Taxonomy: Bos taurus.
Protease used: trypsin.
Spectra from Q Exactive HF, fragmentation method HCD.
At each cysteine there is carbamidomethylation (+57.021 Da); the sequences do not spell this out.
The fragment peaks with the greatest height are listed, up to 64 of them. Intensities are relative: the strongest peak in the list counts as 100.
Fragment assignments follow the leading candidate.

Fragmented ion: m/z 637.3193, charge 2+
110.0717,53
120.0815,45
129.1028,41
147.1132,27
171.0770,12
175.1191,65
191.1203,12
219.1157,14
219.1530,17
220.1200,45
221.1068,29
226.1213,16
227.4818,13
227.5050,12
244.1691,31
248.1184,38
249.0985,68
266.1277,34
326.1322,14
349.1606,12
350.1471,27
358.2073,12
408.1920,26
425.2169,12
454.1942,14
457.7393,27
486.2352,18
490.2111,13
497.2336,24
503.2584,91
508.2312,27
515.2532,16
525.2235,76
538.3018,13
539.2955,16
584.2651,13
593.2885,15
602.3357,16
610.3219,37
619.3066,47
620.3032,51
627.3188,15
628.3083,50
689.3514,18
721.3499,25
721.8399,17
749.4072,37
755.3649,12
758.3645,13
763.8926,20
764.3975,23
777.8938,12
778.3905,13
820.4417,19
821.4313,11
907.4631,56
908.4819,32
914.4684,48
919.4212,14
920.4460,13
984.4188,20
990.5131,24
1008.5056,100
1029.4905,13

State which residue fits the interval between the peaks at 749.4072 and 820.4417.
The residue mass of alanine (A) is 71.0371, which matches the gap of 71.0345.

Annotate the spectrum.
110.07 is Imm-H, 120.08 is Imm-F, 175.12 is y1, 191.12 is AF-CO internal, 219.12 is AF internal, 248.12 is b2-H2O, 249.10 is b2-NH3, 266.13 is b2, 349.16 is b3-H2O, 350.15 is b3-NH3, 486.24 is y5-NH3, 503.26 is y5, 602.34 is y6, 628.31 is p-H2O^2, 749.41 is y7, 820.44 is y8, 907.46 is y9, 990.51 is y10-H2O, 1008.51 is y10

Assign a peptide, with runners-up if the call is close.
QHTSAFVPSSGR - 99%

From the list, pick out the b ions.
b2.